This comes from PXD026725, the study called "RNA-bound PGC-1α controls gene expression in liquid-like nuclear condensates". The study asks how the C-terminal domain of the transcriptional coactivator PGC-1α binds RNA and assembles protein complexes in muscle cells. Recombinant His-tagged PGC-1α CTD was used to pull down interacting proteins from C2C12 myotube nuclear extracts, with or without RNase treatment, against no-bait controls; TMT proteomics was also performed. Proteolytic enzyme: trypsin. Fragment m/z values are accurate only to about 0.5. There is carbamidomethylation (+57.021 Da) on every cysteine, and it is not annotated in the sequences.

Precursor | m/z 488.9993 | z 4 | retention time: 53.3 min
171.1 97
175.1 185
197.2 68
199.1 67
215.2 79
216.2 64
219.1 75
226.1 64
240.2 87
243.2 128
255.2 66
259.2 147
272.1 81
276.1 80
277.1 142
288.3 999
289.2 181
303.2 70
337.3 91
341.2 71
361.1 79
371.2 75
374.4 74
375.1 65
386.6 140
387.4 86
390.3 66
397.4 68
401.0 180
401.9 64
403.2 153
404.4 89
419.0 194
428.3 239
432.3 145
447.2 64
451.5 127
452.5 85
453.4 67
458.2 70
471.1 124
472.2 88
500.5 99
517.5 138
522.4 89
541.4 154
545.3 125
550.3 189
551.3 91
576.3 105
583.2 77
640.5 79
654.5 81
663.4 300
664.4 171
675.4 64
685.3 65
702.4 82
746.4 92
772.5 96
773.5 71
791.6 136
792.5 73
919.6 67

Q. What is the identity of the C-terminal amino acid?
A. Residue: arginine (R).

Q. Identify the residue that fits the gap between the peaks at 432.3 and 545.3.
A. The difference is 113.0, which corresponds to leucine or isoleucine (L/I), residue mass 113.1.

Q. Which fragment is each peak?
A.
y2 288.3
y3 403.2
y4 550.3
y5 663.4
y6 791.6
y7 919.6
y8 2+ 517.5
y10 2+ 640.5
b3 303.2
b4 432.3
b5 545.3
b12 2+ 702.4
b2 or y1 175.1
y4 M+1 551.3
y5 M+1 664.4
y6 M+1 792.5

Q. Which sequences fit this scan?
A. SSKELEDMNQKLFDLR (prob. 99%)

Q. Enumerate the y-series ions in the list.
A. y2, y3, y4, y5, y6, y7, y8 and y10.

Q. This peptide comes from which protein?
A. Troponin I, fast skeletal muscle (Tnni2, P13412), residues 89 to 104.

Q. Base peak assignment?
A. The peak at m/z 288.3 is assigned to y2, which represents the last 2 residues (LR), charge 1+.

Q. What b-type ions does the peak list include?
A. b3, b4, b5 and b12.